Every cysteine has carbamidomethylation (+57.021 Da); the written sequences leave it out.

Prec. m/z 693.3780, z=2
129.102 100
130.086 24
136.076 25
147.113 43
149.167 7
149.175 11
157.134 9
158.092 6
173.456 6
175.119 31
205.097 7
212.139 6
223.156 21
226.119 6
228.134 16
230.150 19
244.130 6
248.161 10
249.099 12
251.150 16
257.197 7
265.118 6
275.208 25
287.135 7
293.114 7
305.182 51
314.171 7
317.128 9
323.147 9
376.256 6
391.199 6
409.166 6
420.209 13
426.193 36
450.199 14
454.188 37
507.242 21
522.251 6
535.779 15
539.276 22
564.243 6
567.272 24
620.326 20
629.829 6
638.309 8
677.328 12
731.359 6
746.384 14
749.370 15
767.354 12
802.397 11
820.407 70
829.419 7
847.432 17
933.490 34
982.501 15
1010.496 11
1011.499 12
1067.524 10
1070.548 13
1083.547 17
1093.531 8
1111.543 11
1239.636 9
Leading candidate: AIREFETYTKK
ID confidence: almost certain, 99%
PTMs: none
Elemental formula: C63H100N16O19
Monoisotopic mass: 1384.7351 Da
Matched intensity: 36%
Cleavages seen: 5 of 10
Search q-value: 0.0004
Protein match: Glutaconyl-CoA decarboxylase subunit alpha (gcdA, D5RC23)
Residues the ladder does not order: A1-E6
Annotated peaks: 147.113: y1; 275.208: y2; 376.256: y3; 746.384: b6; 847.432: b7; 1010.496: b8; 1111.543: b9; 1239.636: b10; 620.326: b10(2+); 129.102: y1-H2O; 130.086: y1-NH3; 257.197: y2-H2O; 829.419: b7-H2O; 1093.531: b9-H2O; 157.134: a2; 982.501: a8; 1083.547: a9; 136.076: immonium Y; 1011.499: b8 iso1
Likely also present: MGQHIAELSDGTK, charge 2, m/z 693.84; its peaks: 248.161: y2; 305.182: y3; 317.128: b3; 420.209: y4; 454.188: b4; 507.242: y5; 567.272: b5; 638.309: b6; 749.370: y7; 767.354: b7; 820.407: y8; 933.490: y9; 1070.548: y10

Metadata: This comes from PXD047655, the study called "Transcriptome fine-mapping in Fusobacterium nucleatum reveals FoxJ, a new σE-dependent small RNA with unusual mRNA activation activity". The sample was obtained from Fusobacterium nucleatum subsp. nucleatum ATCC 23726. The sample: strain: ATCC 23726; material: cells; genome: NZ_CP028109.1. The peptides result from digestion with trypsin. Mass spectrometer Orbitrap Fusion, fragmentation HCD.